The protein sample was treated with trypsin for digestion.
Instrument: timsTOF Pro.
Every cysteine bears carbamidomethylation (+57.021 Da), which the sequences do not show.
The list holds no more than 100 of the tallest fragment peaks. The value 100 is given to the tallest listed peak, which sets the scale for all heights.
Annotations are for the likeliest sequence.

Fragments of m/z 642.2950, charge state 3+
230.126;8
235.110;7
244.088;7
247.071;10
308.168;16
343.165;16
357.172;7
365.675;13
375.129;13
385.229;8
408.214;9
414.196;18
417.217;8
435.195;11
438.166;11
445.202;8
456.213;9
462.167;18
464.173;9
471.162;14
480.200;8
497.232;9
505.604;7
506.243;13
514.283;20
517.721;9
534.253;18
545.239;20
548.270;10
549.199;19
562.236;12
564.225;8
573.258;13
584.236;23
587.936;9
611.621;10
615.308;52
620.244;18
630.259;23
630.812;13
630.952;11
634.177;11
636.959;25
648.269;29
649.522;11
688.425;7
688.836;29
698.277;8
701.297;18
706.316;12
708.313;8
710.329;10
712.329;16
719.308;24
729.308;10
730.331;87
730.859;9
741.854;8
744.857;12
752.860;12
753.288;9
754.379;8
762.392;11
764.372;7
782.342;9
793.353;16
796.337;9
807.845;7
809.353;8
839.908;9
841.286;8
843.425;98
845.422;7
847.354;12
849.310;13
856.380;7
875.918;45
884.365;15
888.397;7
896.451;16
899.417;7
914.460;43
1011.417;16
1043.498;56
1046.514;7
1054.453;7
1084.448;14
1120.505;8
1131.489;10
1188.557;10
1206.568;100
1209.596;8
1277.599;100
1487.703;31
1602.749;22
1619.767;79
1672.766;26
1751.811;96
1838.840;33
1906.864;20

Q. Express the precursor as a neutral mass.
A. Using (m/z − 1.00728) × 3, the mass is 1923.863 Da.

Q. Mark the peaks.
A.
1206.57 y10
1277.60 y11
843.43 y7
730.33 y6
1619.77 y14
1043.50 y9
615.31 y5
875.92 y15++
914.46 y8
1487.70 y13-NH3
688.84 y12++
648.27 b6
719.31 b7
630.26 b6-H2O
1602.75 y14-NH3
549.20 b5
701.30 b7-H2O
462.17 internal SMDQ
896.45 y8-H2O
1011.42 b9
343.17 internal DQV
712.33 y6-H2O
365.68 y6++
752.86 y13++
1188.56 y10-H2O
497.23 y4-NH3
235.11 internal AY

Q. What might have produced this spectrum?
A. SSMDQVAYEALDTETHK
Match confidence: 99%

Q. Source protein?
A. YceI-like domain-containing protein (SAMN05444388_101122, A0A1M5FVA0), residues 86 to 102.